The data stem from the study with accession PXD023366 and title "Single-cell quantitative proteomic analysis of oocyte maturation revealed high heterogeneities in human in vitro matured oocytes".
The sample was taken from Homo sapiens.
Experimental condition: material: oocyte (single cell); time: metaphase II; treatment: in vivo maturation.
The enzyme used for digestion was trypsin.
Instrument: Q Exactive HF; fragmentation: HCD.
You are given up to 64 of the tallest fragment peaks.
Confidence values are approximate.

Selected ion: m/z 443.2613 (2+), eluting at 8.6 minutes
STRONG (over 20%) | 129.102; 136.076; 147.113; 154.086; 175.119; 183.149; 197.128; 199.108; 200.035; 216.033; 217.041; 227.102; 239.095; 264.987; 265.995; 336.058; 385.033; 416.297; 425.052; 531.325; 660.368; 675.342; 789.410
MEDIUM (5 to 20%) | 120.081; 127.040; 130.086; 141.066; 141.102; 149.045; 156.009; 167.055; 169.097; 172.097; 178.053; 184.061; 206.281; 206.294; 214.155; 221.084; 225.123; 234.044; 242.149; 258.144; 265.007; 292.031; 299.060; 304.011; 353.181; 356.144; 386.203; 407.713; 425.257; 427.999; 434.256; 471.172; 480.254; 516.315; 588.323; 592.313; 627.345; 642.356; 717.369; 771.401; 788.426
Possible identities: {"QLQQLQK": "90%"}
Modifications: none; Precursor error: +0.1 ppm; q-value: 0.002; Stretches of unproven order: Q1-L2, Q4-Q6
Assigned peaks: y1-H2O (129.102), y1-NH3 (130.086), y1 (147.113), a2 (214.155), b2-NH3 (225.123), b2 (242.149), y2-NH3 (258.144), b3-NH3 (353.181), parent-H2O++ (434.256), b4-H2O (480.254), y4 (516.315), y5-NH3 (627.345)